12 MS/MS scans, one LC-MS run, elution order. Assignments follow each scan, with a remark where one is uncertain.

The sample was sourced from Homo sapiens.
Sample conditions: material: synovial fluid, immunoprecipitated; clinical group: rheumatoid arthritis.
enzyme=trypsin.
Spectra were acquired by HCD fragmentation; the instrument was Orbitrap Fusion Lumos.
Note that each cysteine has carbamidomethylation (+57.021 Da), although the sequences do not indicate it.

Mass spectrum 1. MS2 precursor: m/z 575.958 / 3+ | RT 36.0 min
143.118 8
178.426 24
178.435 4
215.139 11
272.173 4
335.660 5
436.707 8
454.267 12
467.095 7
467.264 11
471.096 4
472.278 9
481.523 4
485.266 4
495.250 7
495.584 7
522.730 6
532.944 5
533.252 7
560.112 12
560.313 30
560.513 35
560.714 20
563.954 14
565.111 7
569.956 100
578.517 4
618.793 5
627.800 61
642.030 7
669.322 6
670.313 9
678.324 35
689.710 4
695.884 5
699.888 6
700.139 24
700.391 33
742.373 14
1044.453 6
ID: ELKTPLGDTTHTCPR (prob. 0.99)
Peak identities: [(215.14, "a2"), (272.17, "y2"), (335.66, "y5^2"), (436.71, "y7^2"), (454.27, "b4-18"), (472.28, "b4"), (495.25, "y13^3"), (495.58, "y13^3 M+1"), (522.73, "y9^2"), (532.94, "y14^3"), (533.25, "y4"), (569.96, "prec-18^3"), (618.79, "y11-18^2"), (627.80, "y11^2"), (669.32, "y12-18^2"), (670.31, "y5"), (678.32, "y12^2"), (742.37, "y13^2"), (1044.45, "y9")]

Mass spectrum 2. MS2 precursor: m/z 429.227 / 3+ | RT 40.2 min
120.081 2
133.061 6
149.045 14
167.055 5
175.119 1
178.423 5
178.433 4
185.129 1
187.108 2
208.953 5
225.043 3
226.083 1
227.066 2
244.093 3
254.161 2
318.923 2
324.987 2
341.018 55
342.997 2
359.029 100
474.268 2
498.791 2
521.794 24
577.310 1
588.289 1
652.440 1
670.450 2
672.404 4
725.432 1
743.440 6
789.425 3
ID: DQPRPAFS(+27.99)AIR (prob. 0.40)
Peak identities: [(120.08, "imm F"), (175.12, "y1"), (226.08, "b2-18"), (227.07, "b2-17"), (244.09, "b2"), (474.27, "y4"), (521.79, "y9^2"), (577.31, "y10-17^2"), (789.43, "y7")]

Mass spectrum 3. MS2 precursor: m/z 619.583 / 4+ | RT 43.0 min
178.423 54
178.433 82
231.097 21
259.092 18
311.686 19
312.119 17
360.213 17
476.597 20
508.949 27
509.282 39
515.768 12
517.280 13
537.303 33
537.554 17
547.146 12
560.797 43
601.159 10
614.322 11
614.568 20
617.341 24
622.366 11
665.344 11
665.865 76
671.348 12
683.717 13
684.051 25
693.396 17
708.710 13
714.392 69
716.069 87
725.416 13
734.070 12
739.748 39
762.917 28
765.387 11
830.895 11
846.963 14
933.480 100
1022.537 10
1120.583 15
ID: EEAPSLRPAPPPISGGGYR(+0.98)ARPAK (prob. 0.20) / EEAPSLRPAPPPISGGGYRAR(+0.98)PAK (prob. 0.15)
Localization is not certain.
Peak identities for the leading candidate: [(231.10, "a2"), (259.09, "b2"), (312.12, "b3-18"), (476.60, "y14^3"), (508.95, "y15^3"), (509.28, "y15^3 M+1"), (515.77, "b10-18^2"), (517.28, "y10^2"), (537.30, "y21^4"), (537.55, "y21^4 M+1"), (560.80, "y11^2"), (617.34, "y12^2"), (622.37, "PSLRPA internal"), (665.87, "y13^2"), (683.72, "y20^3"), (684.05, "y20^3 M+1"), (714.39, "y14^2"), (716.07, "y21^3"), (739.75, "y22^3"), (762.92, "y15^2"), (765.39, "b7-18"), (846.96, "y17^2"), (933.48, "b9-18"), (1120.58, "y11")]

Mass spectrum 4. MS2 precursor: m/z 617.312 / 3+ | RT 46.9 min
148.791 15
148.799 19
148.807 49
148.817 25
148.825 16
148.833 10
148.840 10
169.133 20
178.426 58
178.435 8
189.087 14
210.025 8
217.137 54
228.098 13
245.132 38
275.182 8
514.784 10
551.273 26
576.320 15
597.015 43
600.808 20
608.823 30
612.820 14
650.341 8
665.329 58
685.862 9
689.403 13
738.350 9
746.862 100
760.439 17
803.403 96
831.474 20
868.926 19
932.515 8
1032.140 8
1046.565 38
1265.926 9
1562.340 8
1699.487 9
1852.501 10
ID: LMIYEVSNRPSGVS(+27.99)NR (prob. 0.10) / LMIYEVS(+27.99)NRPSGVSNR (prob. 0.10) / LMIYEVSNRPS(+27.99)GVSNR (prob. 0.10)
Localization is not certain.
Peak identities for the leading candidate: [(217.14, "a2"), (245.13, "b2"), (551.27, "y10^2"), (600.81, "y11^2"), (665.33, "y12^2"), (738.35, "y13-17^2"), (746.86, "y13^2"), (803.40, "y14^2"), (868.93, "y15^2")]

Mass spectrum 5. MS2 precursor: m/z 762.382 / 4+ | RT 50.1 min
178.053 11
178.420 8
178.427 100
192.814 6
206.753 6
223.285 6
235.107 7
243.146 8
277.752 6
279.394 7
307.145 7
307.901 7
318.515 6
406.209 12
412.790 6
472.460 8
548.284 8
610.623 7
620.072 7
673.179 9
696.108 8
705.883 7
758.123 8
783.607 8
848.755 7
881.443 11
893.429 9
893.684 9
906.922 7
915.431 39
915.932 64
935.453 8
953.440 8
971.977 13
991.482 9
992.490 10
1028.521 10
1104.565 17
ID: GGKYAATS(+27.99)QVLLPSKDVMQGTDEHVVCK (prob. 0.25) / GGKYAAT(+27.99)SQVLLPSKDVMQGTDEHVVCK (prob. 0.15)
Localization is not certain.
Peak identities for the leading candidate: [(243.15, "b3"), (307.15, "y2"), (406.21, "b4"), (548.28, "b6"), (610.62, "y16^3"), (758.12, "prec-17^4"), (906.92, "y16-17^2"), (915.43, "y16^2"), (915.93, "y16^2 M+1"), (935.45, "y25^3"), (971.98, "y17^2"), (991.48, "b10"), (992.49, "b10 M+1"), (1028.52, "y18^2"), (1104.57, "b11")]

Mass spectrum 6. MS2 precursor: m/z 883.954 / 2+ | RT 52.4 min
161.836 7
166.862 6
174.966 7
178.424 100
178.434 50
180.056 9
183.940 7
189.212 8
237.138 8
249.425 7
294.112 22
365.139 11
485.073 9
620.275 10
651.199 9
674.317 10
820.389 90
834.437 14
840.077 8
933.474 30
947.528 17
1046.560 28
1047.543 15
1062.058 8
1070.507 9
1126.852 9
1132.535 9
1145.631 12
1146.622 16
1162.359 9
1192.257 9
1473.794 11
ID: YAATSQVLLPSKDVM(+15.99)Q (prob. 0.90)
Peak identities: [(294.11, "y2"), (674.32, "PSKDVM(+15.99) internal"), (820.39, "y7"), (834.44, "b8"), (933.47, "y8"), (947.53, "b9"), (1046.56, "y9"), (1145.63, "y10"), (1473.79, "b14")]

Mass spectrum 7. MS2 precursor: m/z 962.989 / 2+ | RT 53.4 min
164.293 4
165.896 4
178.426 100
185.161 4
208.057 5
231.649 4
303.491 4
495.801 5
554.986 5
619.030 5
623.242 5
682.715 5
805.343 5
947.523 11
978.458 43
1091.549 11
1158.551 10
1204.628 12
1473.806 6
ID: YAATSQVLLPSKDVM(+15.99)QGT (prob. 0.60)
Peak identities: [(947.52, "b9"), (978.46, "y9"), (1091.55, "y10"), (1204.63, "y11"), (1473.81, "b14")]

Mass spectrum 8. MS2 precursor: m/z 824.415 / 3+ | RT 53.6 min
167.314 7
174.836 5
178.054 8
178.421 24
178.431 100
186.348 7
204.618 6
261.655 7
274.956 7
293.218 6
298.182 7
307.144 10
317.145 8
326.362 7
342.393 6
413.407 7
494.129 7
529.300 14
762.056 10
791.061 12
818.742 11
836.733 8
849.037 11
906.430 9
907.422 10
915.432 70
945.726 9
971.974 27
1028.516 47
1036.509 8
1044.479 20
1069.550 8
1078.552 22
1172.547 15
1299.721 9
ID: TSQVLLPSKDVMQGTDEHVVCK (prob. 0.90)
Peak identities: [(307.14, "y2"), (317.15, "b3"), (529.30, "b5"), (818.74, "prec-17^3"), (915.43, "y16^2"), (971.97, "y17^2"), (1028.52, "y18^2"), (1044.48, "y9"), (1069.55, "y19-17^2"), (1172.55, "y10")]

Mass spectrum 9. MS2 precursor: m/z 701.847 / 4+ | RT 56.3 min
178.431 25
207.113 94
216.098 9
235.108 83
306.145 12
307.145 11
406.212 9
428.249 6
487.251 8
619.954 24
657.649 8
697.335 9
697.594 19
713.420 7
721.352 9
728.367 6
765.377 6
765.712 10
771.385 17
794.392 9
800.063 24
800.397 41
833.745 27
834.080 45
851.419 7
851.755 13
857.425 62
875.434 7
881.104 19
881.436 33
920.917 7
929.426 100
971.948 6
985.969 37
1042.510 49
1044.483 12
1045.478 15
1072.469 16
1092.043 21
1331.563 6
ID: YAATSQVLLPSKDVMQGT(+27.99)DEHVVCK (prob. 0.50) / YAATSQVLLPS(+27.99)KDVMQGTDEHVVCK (prob. 0.25) / YAATSQVLLPSK(+27.99)DVMQGTDEHVVCK (prob. 0.05)
Localization is not certain.
Peak identities for the leading candidate: [(207.11, "a2"), (216.10, "SQ internal"), (235.11, "b2"), (306.15, "b3"), (307.15, "y2"), (406.21, "y3"), (428.25, "SQVL internal"), (619.95, "y16^3"), (657.65, "y17^3"), (697.59, "prec-17^4"), (721.35, "b7"), (728.37, "y19^3"), (771.39, "y6"), (800.06, "y21^3"), (800.40, "b22^3"), (833.75, "y22^3"), (834.08, "y22^3 M+1"), (857.43, "y23^3"), (881.10, "y24^3"), (881.44, "y24^3 M+1"), (920.92, "y16-17^2"), (929.43, "y16^2"), (985.97, "y17^2"), (1042.51, "y18^2"), (1072.47, "y9"), (1092.04, "y19^2"), (1331.56, "y11")]

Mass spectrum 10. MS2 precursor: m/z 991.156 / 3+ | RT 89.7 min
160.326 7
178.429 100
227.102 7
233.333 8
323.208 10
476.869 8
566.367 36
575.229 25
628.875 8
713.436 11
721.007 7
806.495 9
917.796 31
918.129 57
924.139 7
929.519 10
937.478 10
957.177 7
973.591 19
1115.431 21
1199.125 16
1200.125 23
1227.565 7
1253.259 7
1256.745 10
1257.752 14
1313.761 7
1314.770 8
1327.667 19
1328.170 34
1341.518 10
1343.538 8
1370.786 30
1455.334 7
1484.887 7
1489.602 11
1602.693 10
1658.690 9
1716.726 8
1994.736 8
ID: YGPPCPS(+27.99)CPAPEFLGGPSVFLFPPKPK (prob. 0.35)
Peak identities: [(323.21, "PPK internal"), (566.37, "y5"), (575.23, "b5"), (628.88, "y11^2"), (713.44, "y6"), (917.80, "y25^3"), (918.13, "y25^3 M+1"), (973.59, "y8"), (1115.43, "b10"), (1199.13, "y22^2"), (1256.75, "y11"), (1257.75, "y11 M+1"), (1313.76, "y12"), (1314.77, "y12 M+1"), (1327.67, "y24^2"), (1328.17, "y24^2 M+1"), (1341.52, "b12"), (1370.79, "y13"), (1658.69, "b15")]

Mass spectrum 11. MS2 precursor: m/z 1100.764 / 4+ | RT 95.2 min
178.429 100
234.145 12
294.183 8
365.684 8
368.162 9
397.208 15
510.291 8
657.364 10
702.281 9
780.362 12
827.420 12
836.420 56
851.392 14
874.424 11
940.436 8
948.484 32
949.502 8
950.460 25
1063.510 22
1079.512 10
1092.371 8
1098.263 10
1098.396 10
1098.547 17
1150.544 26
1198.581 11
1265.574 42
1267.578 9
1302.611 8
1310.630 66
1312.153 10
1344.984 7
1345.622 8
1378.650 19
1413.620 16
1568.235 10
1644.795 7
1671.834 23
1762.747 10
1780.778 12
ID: GFYPSDIAVEWESNGQPEN(+0.98)NYKTTPPVLDSDGSFFLYSK (prob. 0.40) / GFYPSDIAVEWESNGQPENN(+0.98)YKTTPPVLDSDGSFFLYSK (prob. 0.40)
Localization is not certain.
Peak identities for the leading candidate: [(234.15, "y2"), (294.18, "PPV internal"), (368.16, "b3"), (397.21, "y3"), (510.29, "y4"), (657.36, "y5"), (780.36, "b7"), (827.42, "y15-18^2"), (836.42, "y15^2"), (851.39, "b8"), (874.42, "y7-17"), (948.48, "y8"), (950.46, "b9"), (1063.51, "y9"), (1079.51, "b10"), (1150.54, "y10"), (1265.57, "b11"), (1310.63, "y23^2"), (1344.98, "y36^3"), (1378.65, "y12"), (1413.62, "b25^2"), (1568.24, "b28^2"), (1671.83, "y15"), (1762.75, "b16-18"), (1780.78, "b16")]

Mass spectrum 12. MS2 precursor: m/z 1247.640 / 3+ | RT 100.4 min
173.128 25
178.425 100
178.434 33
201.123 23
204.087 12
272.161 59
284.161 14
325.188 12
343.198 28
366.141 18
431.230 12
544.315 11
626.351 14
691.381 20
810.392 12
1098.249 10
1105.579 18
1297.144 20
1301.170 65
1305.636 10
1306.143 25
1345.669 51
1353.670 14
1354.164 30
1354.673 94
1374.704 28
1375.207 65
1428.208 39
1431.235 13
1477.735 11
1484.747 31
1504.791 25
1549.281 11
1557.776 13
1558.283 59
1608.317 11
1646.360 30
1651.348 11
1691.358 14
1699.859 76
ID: TVAAPSVFIFPP(+15.99)SDEQLKSGTASVVCLLNNFYPR (prob. 0.30)
Peak identities: [(173.13, "a2"), (201.12, "b2"), (272.16, "b3"), (284.16, "PSV internal"), (325.19, "b4-18"), (343.20, "b4"), (431.23, "PSVF internal"), (544.32, "PSVFI internal"), (626.35, "b7"), (691.38, "PSVFIF internal"), (810.39, "y6"), (1297.14, "y23-18^2"), (1306.14, "y23^2"), (1345.67, "y24-18^2"), (1354.67, "y24^2"), (1428.21, "y25^2"), (1484.75, "y26^2"), (1549.28, "y27-18^2"), (1558.28, "y27^2"), (1651.35, "y29^2"), (1691.36, "y30-17^2"), (1699.86, "y30^2")]